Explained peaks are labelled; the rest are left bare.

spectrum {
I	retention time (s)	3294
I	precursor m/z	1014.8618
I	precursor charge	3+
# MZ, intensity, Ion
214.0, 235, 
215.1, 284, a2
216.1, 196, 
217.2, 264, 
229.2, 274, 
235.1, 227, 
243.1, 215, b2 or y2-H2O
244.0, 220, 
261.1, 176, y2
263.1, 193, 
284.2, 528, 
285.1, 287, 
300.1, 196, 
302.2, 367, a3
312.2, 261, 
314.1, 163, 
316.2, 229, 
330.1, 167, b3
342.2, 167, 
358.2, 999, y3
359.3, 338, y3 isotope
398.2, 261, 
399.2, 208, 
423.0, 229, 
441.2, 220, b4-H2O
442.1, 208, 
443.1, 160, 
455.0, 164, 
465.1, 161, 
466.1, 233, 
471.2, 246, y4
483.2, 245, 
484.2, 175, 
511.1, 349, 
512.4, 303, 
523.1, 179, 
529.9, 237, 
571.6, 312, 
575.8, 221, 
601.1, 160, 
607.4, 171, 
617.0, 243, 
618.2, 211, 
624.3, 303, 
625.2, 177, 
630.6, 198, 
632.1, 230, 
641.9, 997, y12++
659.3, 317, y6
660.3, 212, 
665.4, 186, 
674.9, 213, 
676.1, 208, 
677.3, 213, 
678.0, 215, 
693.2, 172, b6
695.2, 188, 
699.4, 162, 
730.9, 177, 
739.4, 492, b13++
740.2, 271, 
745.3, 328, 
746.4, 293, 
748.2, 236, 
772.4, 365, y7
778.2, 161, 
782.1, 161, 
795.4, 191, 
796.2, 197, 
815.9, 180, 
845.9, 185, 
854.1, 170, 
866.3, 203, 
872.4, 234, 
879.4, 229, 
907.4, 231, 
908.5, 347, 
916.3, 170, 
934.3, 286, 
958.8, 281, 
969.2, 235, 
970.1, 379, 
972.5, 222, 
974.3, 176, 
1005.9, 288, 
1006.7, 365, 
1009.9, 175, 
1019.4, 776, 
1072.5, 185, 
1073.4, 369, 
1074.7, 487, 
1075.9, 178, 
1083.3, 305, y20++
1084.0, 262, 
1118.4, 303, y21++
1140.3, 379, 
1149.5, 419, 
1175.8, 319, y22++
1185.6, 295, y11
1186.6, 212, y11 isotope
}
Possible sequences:
1. ELSEFSNANKEIDLVAPGENILSTLPNK (confidence 0.99)
Mods: none | Formula: C133H216N34O47 | Monoisotopic mass: 3041.5557 Da | Error: +2.6 ppm | Bond coverage: 12 of 27 | Protein: Major intracellular serine protease (isp, P11018) | Taxon: Bacillus subtilis | Residues the ladder does not order: E1-S3, E4-S6, N9-D13, L14-A16, G18-I21, S23-T24, N27-K28

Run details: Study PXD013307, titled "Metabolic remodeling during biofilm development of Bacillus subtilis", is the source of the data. The origin of the sample is Bacillus subtilis subsp. subtilis NCIB 3610 = ATCC 6051 = DSM 10. Experimental condition: strain: NCIB 3610; material: pellicle biofilm cells; time: 32 h. enzyme=trypsin. Fragmentation was carried out by HCD. Fragment m/z values are accurate only to about 0.5.